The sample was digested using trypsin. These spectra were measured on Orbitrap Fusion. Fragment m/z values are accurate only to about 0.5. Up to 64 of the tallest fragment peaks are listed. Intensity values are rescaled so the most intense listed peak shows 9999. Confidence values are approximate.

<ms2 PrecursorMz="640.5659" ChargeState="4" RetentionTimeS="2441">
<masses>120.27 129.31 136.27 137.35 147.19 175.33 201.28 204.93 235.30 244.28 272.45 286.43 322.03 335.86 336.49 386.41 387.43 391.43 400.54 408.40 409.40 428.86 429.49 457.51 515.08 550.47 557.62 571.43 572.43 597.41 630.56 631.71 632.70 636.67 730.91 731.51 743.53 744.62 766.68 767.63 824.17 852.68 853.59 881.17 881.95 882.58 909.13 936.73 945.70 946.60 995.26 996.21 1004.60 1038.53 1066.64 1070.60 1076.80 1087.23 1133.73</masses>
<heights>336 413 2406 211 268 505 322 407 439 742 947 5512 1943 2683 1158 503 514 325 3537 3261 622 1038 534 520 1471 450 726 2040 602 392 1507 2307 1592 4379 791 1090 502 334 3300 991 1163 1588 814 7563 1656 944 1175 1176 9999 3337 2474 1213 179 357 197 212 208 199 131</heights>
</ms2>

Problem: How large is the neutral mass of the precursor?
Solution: Take the m/z, subtract 1.00728, multiply what remains by 4, and you get 2558.234 Da.

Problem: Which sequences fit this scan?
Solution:
#1 RNHYVEGGDAGNRENFINELVR | confident, 99%

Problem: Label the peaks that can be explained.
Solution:
immonium F: 120.27
a1: 129.31
immonium Y: 136.27
y1: 175.33
b3^2+: 204.93
b4^2+: 286.43
b5^2+: 335.86
y3: 387.43
b6^2+: 400.54
b3: 408.40
b3 M+1: 409.40
b7^2+: 428.86
b8^2+: 457.51
b9^2+: 515.08
b10^2+: 550.47
b4: 571.43
b4 M+1: 572.43
y5: 630.56
y12^2+: 730.91
y6: 743.53
y13^2+: 766.68
y14^2+: 824.17
y15^2+: 852.68
y16^2+: 881.17
b16^2+: 909.13
y17-H2O^2+: 936.73
y17^2+: 945.70
y18^2+: 995.26
y8: 1004.60
y19^2+: 1076.80
y9: 1133.73

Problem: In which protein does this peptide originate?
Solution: Large ribosomal subunit protein uL30x (RPL7C, P60039), residues 218 to 239 (not unique: other genes encoding it, 2).

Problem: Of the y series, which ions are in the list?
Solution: y1, y3, y5, y6, y8, y9, y12, y13, y14, y15, y16, y17, y18 and y19.

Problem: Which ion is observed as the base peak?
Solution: The ion y17^2+ gives the peak at m/z 945.70; it corresponds to the last 17 residues (EGGDAGNRENFINELVR), charge 2+.